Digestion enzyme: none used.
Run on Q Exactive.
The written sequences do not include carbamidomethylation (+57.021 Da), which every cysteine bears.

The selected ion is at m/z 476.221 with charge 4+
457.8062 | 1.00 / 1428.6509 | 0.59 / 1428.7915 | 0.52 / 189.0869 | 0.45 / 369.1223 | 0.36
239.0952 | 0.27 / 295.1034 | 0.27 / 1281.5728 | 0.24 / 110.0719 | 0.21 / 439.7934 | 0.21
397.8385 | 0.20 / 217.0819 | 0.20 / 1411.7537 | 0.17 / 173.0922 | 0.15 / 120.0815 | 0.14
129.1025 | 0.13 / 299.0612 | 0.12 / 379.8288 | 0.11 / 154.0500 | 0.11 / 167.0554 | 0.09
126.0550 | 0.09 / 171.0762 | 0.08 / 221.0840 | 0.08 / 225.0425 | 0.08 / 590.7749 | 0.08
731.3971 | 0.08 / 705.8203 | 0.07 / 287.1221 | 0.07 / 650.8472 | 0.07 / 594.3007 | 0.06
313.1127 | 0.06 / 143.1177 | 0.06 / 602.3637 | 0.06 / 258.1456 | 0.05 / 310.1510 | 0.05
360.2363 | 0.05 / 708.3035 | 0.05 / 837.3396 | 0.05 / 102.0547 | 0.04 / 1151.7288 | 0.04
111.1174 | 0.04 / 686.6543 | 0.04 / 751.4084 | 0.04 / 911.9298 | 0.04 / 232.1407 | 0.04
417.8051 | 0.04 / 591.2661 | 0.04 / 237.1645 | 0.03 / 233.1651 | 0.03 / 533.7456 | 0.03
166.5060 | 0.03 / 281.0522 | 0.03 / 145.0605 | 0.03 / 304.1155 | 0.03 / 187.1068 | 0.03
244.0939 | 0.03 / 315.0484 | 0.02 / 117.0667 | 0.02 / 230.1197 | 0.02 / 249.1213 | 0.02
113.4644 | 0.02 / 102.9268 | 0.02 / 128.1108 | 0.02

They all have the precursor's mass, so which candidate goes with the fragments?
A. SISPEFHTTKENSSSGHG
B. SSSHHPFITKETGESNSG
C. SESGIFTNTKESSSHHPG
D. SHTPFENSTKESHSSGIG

Best fit: C

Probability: 0.99
Labelled peaks: 173.0922 is y2, 310.1510 is y3, 708.3035 is y7, 837.3396 is y8, 533.7456 is y10 2+, 590.7749 is y11 2+, 1428.6509 is y13, 217.0819 is b2, 304.1155 is b3, 1281.5728 is b12, 705.8203 is y13-H2O 2+, 189.0869 is a2, 258.1456 is int(SGI), 102.0547 is imm(E), 110.0719 is imm(H), 120.0815 is imm(F)